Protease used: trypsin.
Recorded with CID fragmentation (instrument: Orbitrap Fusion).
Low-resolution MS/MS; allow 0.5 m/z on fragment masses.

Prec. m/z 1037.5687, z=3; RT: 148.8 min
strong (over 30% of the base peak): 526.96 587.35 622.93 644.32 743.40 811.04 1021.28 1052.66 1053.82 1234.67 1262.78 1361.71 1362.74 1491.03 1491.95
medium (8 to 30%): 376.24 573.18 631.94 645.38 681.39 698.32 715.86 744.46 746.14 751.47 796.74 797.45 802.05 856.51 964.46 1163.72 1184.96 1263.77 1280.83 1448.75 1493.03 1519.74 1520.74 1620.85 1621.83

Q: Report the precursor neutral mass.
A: Using (m/z − 1.00728) × 3, the mass is 3109.684 Da.

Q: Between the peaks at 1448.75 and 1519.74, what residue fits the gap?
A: The residue matching the gap of 70.99 is alanine (A), residue mass 71.04.

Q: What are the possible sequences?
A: [TMT6plex]-VDESADSETVVSATPLDIPVIVGPNK[TMT6plex]
ID confidence: confident

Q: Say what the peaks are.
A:
- 376.24: y1
- 587.35: y3
- 644.32: y4
- 743.40: y5
- 856.51: y6
- 1052.66: y8
- 526.96: y8^2+
- 1280.83: y10
- 1491.03: y12
- 746.14: y12^2+
- 796.74: y13^2+
- 573.18: b3
- 1163.72: b9
- 1361.71: b11
- 681.39: b11^2+
- 1448.75: b12
- 1519.74: b13
- 1620.85: b14
- 811.04: b14^2+
- 1184.96: b21^2+
- 751.47: b13-H2O^2+
- 802.05: b14-H2O^2+
- 964.46: b17-H2O^2+
- 1021.28: b18-H2O^2+
- 631.94: b10^2+ or y10-H2O^2+
- 1262.78: b23^2+ or b10
- 645.38: y4 M+1
- 744.46: y5 M+1
- 1362.74: b11 M+1
- 1491.95: y12 M+1
- 1621.83: b14 M+1

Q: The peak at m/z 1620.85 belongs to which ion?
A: That peak, m/z 1620.85, is b14: the first 14 residues (VDESADSETVVSAT), charge 1+.

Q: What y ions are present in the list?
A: y1, y3, y4, y5, y6, y8, y10, y12 and y13.

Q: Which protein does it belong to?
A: Dolichyl-diphosphooligosaccharide--protein glycosyltransferase 48 kDa subunit (PAPYR_4005, A0ABQ8UM99), residues 130 to 155.